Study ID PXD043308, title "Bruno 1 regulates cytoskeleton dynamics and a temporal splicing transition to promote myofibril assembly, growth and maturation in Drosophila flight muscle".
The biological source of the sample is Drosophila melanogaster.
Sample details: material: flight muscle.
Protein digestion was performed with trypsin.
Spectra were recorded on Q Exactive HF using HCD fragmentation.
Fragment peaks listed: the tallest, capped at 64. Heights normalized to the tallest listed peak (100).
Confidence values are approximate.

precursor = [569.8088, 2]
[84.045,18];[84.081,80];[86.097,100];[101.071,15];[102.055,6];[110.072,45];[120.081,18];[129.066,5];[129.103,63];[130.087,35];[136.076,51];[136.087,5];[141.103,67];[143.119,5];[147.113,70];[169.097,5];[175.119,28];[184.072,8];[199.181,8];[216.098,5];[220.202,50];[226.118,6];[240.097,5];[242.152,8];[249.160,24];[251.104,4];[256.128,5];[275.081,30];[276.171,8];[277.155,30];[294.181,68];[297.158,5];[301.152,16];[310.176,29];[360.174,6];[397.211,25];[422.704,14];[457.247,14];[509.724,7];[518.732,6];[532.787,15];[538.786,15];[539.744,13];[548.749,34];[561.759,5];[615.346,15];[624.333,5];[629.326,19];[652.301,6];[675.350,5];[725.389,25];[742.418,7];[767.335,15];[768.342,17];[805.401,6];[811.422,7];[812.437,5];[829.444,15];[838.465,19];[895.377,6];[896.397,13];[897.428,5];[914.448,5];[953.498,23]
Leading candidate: K(cam)DITNLSYK (confidence 85%); (cam)-KDITNLSYK (confidence 5%)
The peaks do not settle the modification site.
PTMs: carbamidomethylation on K1
Formula: C50H83N13O17
Mass error: +0.1 ppm
Backbone bonds with an ion: 8 of 8
Taxon: Drosophila melanogaster
Neutral mass: 1137.603 Da
Order taken from the database: none
Fragment ions for the leading candidate: 84.081 imm K-NH3, 86.097 imm L/I, 129.103 y1-H2O, 130.087 y1-NH3, 136.076 imm Y, 147.113 y1, 301.152 b2, 310.176 y2, 397.211 y3, 624.333 y5, 629.326 b5, 725.389 y6, 742.418 b6, 811.422 b7-H2O, 829.444 b7, 838.465 y7, 953.498 y8